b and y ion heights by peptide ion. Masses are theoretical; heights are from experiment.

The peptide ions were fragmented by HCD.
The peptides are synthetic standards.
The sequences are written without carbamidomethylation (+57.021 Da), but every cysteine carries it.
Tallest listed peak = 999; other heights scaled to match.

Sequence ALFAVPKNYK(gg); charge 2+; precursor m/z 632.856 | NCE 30
185.128 190 b2
261.156 100 y1
332.197 300 b3
382.208 30 y5^2+
403.234 260 b4
424.219 80 y2
431.743 20 y6^2+
502.302 50 b5
538.262 70 y3
540.795 20 y8^2+
666.357 30 y4
763.410 999 y5
862.478 160 y6
933.515 130 y7
1004.556 10 b9
1080.584 80 y8

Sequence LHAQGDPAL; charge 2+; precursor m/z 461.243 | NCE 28
132.102 320 y1
203.139 40 y2
251.150 130 b2
300.192 170 y3
311.651 170 b6^2+
322.187 70 b3
360.177 160 b7^2+
395.696 30 b8^2+
450.246 50 b4
507.267 50 b5
622.294 999 b6
719.347 80 b7
790.384 390 b8

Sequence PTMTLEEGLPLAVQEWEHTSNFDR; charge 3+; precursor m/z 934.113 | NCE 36
175.119 829 y1
199.108 979 b2
330.148 190 b3
431.196 799 b4
551.257 140 y4
638.289 190 y5
673.323 140 b6
739.337 859 y6
809.866 170 y13^2+
859.387 150 b8
876.396 859 y7
914.934 999 y15^2+
1005.438 609 y8
1191.518 989 y9
1320.560 569 y10
1448.619 769 y11
1547.687 440 y12
1618.724 180 y13
1828.861 559 y15

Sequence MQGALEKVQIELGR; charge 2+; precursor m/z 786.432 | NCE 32
175.119 166 y1
232.140 208 y2
260.106 541 b2
317.128 583 b3
345.224 375 y3
388.165 416 b4
471.790 125 y8^2+
474.267 333 y4
501.249 83 b5
536.311 83 y9^2+
587.351 291 y5
592.854 125 y10^2+
628.372 125 y11^2+
630.292 125 b6
656.883 708 y12^2+
715.410 749 y6
720.912 333 y13^2+
758.387 83 b7
814.478 999 y7
857.455 208 b8
942.573 916 y8
985.514 42 b9
1071.616 916 y9
1098.598 42 b10
1184.700 624 y10
1255.737 125 y11
1312.758 916 y12
1440.817 42 y13

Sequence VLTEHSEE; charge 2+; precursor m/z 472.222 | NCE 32
148.060 180 y1
213.160 340 b2
501.194 599 y4
630.237 160 y5
731.284 999 y6
844.368 360 y7

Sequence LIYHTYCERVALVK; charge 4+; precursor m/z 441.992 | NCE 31
147.113 629 y1
227.175 100 b2
246.181 180 y2
264.152 20 b4^2+
343.240 20 y6^2+
359.265 40 y3
396.208 30 b6^2+
430.302 20 y4
459.243 909 y11^3+
487.776 100 y8^2+
513.598 559 y12^3+
527.298 30 b4
529.371 20 y5
551.292 250 y13^3+
569.308 260 y9^2+
618.795 10 b9^2+
619.832 999 y10^2+
668.329 30 b10^2+
685.472 10 y6
688.361 549 y11^2+
703.848 290 b11^2+
760.390 30 b12^2+
769.893 120 y12^2+
814.515 10 y7
974.545 60 y8
1137.609 70 y9
1238.656 60 y10

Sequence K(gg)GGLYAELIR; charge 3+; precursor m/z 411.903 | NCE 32
175.119 460 y1
288.203 470 y2
300.167 90 b2
357.188 240 b3
401.287 729 y3
470.272 519 b4
530.330 999 y4
601.367 749 y5
633.336 340 b5
704.373 110 b6
764.430 170 y6
833.415 40 b7

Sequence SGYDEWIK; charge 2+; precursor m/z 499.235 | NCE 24
145.061 400 b2
147.113 290 y1
260.197 140 y2
308.124 120 b3
423.151 60 b4
427.208 490 y6^2+
446.276 130 y3
575.319 190 y4
690.346 999 y5
738.273 70 b6
851.357 60 b7
853.409 769 y6
910.430 400 y7

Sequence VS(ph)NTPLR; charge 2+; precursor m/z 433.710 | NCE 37
175.119 789 y1
243.655 20 y4^2+
267.074 30 b2
288.203 220 y2
385.256 999 y3
486.303 280 y4
600.346 320 y5
767.345 40 y6

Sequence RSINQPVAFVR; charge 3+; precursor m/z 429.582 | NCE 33
175.119 280 y1
236.137 60 b4^2+
244.140 90 b2
274.187 70 y2
300.167 40 b5^2+
344.711 70 y6^2+
348.693 10 b6^2+
357.224 300 b3
421.256 190 y3
471.267 639 b4
492.293 999 y4
591.361 360 y5
599.326 619 b5
688.414 539 y6